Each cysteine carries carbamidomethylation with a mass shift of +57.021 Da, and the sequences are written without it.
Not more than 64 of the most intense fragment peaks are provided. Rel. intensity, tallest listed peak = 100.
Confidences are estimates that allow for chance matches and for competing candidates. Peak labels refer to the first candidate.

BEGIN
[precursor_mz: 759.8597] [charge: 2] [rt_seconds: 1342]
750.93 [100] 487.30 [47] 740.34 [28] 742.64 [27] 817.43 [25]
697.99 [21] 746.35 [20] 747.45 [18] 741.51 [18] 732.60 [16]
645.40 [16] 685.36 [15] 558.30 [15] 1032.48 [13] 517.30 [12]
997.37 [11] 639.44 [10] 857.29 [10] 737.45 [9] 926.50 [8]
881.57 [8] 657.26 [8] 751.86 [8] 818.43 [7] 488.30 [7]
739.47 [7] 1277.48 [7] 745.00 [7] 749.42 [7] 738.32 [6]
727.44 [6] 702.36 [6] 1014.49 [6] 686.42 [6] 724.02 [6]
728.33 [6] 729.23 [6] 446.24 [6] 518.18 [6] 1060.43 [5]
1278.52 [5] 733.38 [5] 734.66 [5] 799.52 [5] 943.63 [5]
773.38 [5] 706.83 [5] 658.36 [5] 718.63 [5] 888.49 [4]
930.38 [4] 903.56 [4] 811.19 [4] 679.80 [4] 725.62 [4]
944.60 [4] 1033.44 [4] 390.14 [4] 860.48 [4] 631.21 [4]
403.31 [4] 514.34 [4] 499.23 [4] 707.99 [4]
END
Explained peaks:
390.14: y4
487.30: y5
558.30: y6
645.40: y7
746.35: y8
817.43: y9
639.44: y13(2+)
702.36: b6
773.38: b7
1032.48: b10
799.52: y9-18
499.23: b5-17
685.36: b6-17
857.29: b8-17
1014.49: b10-18
750.93: precursor-18(2+)
686.42: b6-17 13C
818.43: y9 13C
1033.44: b10 13C
Peptide matches: {"QLGCGWATSAPGSAR": 0.99}
Monoisotopic mass: 1517.7045 Da; Precursor error: +0.2 ppm; Bonds covered: 7 of 14; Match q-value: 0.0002; Measured neutral mass: 1517.705 Da; Order not shown by the fragments: Q1-L2, G3-W6, G12-R15

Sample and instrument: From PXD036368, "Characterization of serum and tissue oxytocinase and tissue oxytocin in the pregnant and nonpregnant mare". The biological source of the sample is Equus caballus. Protein cleavage by trypsin. Analysis was carried out on Orbitrap Fusion. Fragment tolerance: 0.5 m/z.